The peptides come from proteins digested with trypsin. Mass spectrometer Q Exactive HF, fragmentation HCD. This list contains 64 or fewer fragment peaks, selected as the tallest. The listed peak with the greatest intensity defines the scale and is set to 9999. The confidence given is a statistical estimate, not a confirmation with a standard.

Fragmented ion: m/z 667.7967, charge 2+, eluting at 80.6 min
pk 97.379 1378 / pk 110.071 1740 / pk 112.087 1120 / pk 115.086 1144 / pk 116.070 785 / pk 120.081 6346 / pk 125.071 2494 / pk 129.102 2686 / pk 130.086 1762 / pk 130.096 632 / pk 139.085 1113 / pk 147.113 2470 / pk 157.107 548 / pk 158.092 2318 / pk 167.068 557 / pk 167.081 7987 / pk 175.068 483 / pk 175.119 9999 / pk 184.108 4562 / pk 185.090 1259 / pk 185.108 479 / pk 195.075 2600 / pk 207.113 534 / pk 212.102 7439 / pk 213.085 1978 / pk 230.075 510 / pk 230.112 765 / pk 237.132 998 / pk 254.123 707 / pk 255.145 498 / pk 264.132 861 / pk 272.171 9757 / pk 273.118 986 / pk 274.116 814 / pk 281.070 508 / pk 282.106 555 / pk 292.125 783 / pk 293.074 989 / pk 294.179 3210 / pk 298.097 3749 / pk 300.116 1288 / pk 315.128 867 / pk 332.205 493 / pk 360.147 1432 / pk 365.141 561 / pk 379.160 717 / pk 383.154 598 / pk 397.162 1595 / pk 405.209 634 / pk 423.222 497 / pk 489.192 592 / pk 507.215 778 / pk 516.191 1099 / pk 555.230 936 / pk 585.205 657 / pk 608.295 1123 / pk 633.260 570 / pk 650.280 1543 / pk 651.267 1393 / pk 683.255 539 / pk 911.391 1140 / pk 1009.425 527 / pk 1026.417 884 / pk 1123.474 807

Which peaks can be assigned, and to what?
147.113 is y(1)+ +K, 294.179 is y(2)+ +F, 423.222 is y(3)+ +E, 608.295 is y(5)+ +NA, 911.391 is y(8)+ +STD, 1026.417 is y(9)+ +D, 1123.474 is y(10)+ +P, 212.102 is b(2)+ +PN, 129.102 is y(1)-H2O+, 130.086 is y(1)-NH3+, 405.209 is y(3)-H2O+, 1009.425 is y(9)-NH3+, 195.075 is b(2)-NH3+, 292.125 is b(3)-NH3+, 184.108 is a(2)+, 282.106 is int PDS-H2O, 300.116 is int PDS, 315.128 is int NAE, 516.191 is int PDSTD, 120.081 is Imm-F

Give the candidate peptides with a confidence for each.
PNPDSTDNAEFK
Chance of being right: 99%

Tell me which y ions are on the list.
y1, y2, y3, y5, y8, y9 and y10.

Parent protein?
Adenosylhomocysteinase (CHLRE_03g204250v5, A8IXE0), residues 163 to 174.

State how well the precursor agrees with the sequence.
That is an error of +0.2 ppm, since the calculated m/z is 667.7966.

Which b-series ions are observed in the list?
b2.